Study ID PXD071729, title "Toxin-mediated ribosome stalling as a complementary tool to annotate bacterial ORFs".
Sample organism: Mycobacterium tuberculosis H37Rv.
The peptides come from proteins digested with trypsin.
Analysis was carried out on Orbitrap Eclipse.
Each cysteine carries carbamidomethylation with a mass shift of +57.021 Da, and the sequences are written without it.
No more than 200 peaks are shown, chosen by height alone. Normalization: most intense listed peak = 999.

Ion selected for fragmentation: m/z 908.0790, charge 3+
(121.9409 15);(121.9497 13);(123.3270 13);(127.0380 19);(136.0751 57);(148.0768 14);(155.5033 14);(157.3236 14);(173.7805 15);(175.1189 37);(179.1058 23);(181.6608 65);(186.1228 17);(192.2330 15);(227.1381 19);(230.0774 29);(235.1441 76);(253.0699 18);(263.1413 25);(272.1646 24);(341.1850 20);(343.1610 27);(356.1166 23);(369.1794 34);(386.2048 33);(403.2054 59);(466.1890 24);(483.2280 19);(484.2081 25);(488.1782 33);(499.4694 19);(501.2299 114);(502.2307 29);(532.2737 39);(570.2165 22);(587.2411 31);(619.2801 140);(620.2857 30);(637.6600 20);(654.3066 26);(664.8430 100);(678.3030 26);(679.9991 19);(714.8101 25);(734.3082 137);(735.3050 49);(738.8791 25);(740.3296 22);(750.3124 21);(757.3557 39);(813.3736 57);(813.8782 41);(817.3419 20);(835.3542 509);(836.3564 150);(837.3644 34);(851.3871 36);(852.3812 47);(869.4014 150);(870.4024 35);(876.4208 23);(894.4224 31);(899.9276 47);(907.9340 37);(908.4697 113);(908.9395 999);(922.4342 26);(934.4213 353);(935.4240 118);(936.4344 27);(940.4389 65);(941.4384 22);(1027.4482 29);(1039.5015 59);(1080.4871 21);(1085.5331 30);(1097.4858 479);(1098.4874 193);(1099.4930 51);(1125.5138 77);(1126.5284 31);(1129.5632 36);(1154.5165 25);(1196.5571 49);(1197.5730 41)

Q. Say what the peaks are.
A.
y1 +R	175.12
y3 +NN	403.21
y5 +TD	619.28
y6 +D	734.31
y7 +T	835.35
y8 +V	934.42
y9 +Y	1097.49
y10 +V	1196.56
b4	386.20
b5 +D	501.23
b9	869.40
b10 +A	940.44
b11 +V	1039.50
y7-H2O	817.34
b4-NH3	369.18
b5-NH3	484.21
b9-H2O	851.39
b9-NH3	852.38
b10-H2O	922.43
internal ND	230.08
internal VY-CO	235.14
internal VY	263.14
internal LND	343.16
imm Y	136.08
b5 isotope	502.23
y5 isotope	620.29
y6 isotope	735.31
y7 isotope	836.36
y7 2nd isotope	837.36
b9 isotope	870.40
y8 isotope	935.42
y8 2nd isotope	936.43
b10 isotope	941.44
y9 isotope	1098.49
y9 2nd isotope	1099.49

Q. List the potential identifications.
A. TGLNDPDGVAVDNSGNVYVTDTDNNR
Conf.: 99%
Runners-up: none

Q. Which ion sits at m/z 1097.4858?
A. m/z 1097.4858, ion y9, the last 9 residues (YVTDTDNNR), charge 1+.

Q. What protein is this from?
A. Serine/threonine-protein kinase PknD (pknD, P9WI79), residues 549 to 574.

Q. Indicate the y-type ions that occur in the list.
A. y1, y3, y5, y6, y7, y8, y9 and y10.